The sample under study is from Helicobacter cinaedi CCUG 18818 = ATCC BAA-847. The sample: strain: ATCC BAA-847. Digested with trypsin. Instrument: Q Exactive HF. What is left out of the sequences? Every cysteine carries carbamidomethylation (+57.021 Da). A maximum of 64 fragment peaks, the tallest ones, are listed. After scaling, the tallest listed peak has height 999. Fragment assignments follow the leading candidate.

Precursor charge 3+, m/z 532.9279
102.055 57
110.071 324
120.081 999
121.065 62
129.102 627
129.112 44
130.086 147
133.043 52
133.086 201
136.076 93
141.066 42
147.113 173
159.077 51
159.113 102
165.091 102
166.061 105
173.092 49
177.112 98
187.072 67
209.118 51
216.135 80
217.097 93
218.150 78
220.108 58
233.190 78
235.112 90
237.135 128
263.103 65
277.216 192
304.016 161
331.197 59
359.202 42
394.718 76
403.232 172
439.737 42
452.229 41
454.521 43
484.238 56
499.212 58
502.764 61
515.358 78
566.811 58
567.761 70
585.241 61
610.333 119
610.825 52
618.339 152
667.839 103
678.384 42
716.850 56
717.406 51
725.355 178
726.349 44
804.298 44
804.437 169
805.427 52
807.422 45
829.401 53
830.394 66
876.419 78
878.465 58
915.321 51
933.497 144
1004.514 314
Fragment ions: y1 +K = 147.113 | y3 +PS = 331.197 | y5 +MR = 618.339 | y6 +V = 717.406 | y7 +S = 804.437 | y9 +AE = 1004.514 | y9++ = 502.764 | y10++ +K = 566.811 | y11++ +S = 610.333 | y12++ +D = 667.839 | y13++ +D = 725.355 | b2 +FD = 263.103 | y1-H2O = 129.102 | y1-NH3 = 130.086 | y2-H2O = 216.135 | immonium E = 102.055 | immonium F = 120.081 | immonium R = 129.112
Peptide matches:
1. FDDSKAESVMRPSK | 99%
Mods: none | Elemental formula: C67H109N19O24S | Calculated mass: 1595.7614 Da | Residues the ladder does not order: A6-E7, M10-R11, P12-S13